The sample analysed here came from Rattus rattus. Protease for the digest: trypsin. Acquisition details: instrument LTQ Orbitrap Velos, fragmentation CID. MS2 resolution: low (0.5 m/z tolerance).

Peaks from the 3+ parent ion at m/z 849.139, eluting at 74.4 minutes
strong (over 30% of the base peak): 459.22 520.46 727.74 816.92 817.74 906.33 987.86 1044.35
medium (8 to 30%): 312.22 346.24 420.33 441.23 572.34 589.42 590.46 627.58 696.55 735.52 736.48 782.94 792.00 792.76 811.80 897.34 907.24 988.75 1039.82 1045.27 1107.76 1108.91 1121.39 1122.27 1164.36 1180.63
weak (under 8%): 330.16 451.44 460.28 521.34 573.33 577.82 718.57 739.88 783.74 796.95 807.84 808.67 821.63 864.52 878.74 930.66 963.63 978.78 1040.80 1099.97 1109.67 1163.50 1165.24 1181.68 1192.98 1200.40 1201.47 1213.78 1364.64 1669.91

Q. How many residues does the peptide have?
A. Number of residues: 16.

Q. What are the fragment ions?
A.
mz,ion
451.44,y1
1039.82,y3
520.46,y3 2+
627.58,y5 2+
727.74,y7 2+
792.00,y8 2+
906.33,y10 2+
987.86,y11 2+
1044.35,y12 2+
1108.91,y13 2+
811.80,y15 3+
330.16,b3
459.22,b4
572.34,b5
735.52,b6
864.52,b7
963.63,b8
589.42,y2-H2O
897.34,y10-H2O 2+
978.78,y11-H2O 2+
1164.36,y14-H2O 2+
312.22,b3-H2O
441.23,b4-H2O
696.55,b12 2+ or y12 3+
782.94,y14 3+ or y8-H2O 2+
460.28,b4 iso1
573.33,b5 iso1
736.48,b6 iso1
1040.80,y3 iso1

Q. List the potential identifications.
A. (+42.01)-ASEELYEVESIVDK(+304.21)RK(+304.21) [99%]

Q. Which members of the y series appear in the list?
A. y1, y3, y5, y7, y8, y10, y11, y12, y13 and y15.